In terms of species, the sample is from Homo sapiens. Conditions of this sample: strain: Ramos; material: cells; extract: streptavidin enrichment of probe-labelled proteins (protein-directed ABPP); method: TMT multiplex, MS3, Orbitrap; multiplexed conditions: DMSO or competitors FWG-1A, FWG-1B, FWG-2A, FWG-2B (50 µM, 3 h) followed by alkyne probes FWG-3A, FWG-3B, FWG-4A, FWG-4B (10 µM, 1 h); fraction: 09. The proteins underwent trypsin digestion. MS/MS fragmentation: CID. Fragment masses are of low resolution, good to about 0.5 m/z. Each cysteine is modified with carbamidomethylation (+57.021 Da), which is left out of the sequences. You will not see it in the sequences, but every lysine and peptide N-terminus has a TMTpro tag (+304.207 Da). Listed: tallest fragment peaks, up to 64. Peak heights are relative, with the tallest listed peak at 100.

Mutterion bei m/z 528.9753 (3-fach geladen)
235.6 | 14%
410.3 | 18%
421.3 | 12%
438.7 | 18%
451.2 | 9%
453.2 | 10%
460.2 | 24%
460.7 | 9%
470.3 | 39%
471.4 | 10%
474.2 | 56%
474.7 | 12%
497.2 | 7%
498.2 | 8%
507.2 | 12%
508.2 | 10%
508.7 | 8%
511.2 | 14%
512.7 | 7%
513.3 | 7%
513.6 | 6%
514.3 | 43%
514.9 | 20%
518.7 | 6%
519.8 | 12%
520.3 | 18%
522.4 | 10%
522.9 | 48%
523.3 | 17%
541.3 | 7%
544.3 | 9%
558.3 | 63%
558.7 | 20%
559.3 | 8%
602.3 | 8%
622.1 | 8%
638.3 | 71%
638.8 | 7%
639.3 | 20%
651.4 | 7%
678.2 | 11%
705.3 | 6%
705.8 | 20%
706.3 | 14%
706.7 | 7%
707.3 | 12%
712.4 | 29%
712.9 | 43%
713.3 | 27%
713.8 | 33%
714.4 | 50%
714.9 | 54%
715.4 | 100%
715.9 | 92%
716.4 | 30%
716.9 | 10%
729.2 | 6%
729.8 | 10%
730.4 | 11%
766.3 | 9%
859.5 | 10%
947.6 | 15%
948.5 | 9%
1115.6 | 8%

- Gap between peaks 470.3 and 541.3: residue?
  The two peaks differ by 71.0; this matches alanine (A), residue mass 71.0.

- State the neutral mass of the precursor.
  1583.904 Da; that is (m/z − 1.00728) times 3.

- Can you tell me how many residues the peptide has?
  13 residues long.

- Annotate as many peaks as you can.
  [(235.6, "y4^2+"), (410.3, "b5^2+"), (438.7, "b6^2+"), (453.2, "y4-17"), (470.3, "y4"), (471.4, "y4 isotope"), (474.2, "b7^2+"), (522.9, "b8^2+"), (541.3, "y5"), (558.3, "b9^2+"), (602.3, "b3-17"), (638.3, "y6"), (705.8, "b12^2+"), (714.4, "b4-18"), (715.4, "b4-17"), (766.3, "y8"), (947.6, "b7"), (948.5, "b7 isotope"), (1115.6, "b9")]

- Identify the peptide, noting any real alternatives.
  RGTLSGAPAPPTR
Posterior probability: 0.99

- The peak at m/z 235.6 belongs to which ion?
  m/z: 235.6 | Ion: y4^2+ | Description: the last 4 residues (PPTR), charge 2+